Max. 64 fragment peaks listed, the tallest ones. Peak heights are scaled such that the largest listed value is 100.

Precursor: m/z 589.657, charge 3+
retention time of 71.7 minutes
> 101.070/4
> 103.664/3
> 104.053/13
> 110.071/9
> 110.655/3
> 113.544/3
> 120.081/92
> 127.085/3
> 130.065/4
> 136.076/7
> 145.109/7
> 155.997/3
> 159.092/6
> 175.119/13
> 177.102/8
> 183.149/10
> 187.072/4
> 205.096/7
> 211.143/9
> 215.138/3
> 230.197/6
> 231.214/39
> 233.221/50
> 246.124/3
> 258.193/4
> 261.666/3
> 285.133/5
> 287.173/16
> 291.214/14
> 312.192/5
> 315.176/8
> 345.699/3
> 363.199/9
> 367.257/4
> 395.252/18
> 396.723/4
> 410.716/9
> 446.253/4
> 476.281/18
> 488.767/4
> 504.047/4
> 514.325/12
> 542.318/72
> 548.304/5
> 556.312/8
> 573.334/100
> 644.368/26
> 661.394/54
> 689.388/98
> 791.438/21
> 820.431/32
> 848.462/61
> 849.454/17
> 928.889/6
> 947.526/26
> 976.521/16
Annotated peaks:
y1 +R: 175.119
y3 +TS: 363.199
y4 +L: 476.281
y5 +P: 573.334
y5^2: 287.173
y6 +A: 644.368
y7 +F: 791.438
y8 +G: 848.462
y9 +V: 947.526
b1 +[+144.1021]-L: 258.193
b2 +H: 395.252
b3 +F: 542.318
b4 +F: 689.388
b5 +M: 820.431
b5^2: 410.716
b7 +VG: 976.521
b7^2: 488.767
y5-NH3: 556.312
a1: 230.197
a2: 367.257
a3: 514.325
a4: 661.394
internal-GF-CO: 177.102
internal-PL-CO: 183.149
internal-GF: 205.096
internal-PL: 211.143
internal-LT: 215.138
internal-HF: 285.133
internal-PLT: 312.192
imm M: 104.053
imm H: 110.071
imm F: 120.081
intact tag: 145.109
Candidate peptides:
#1 [+144.1021]-LHFFMVGFAPLTSR: very high
Modified residues: an iTRAQ 4-plex tag on the N-terminus | Elemental formula: C82[13C]3H127N20[15N]O18S | Calculated monoisotopic mass: 1765.9460 Da | Share of listed intensity explained: 80% | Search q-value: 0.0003 | Neutral mass: 1765.949 Da | Order not shown by the fragments: T12-S13

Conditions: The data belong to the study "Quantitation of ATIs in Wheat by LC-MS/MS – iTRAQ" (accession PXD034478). Species listed for the study: Triticum aestivum and Triticum turgidum subsp. durum. Recorded for this sample: material: wholemeal flour (grain); extract: total extractable protein (50% 1-propanol, Tris-HCl, DTT), tryptic peptides; itraq mix: control cultivar (114, 116) and ATI-silenced line (115, 117). Proteins were digested with trypsin. For these measurements the instrument was Q Exactive HF.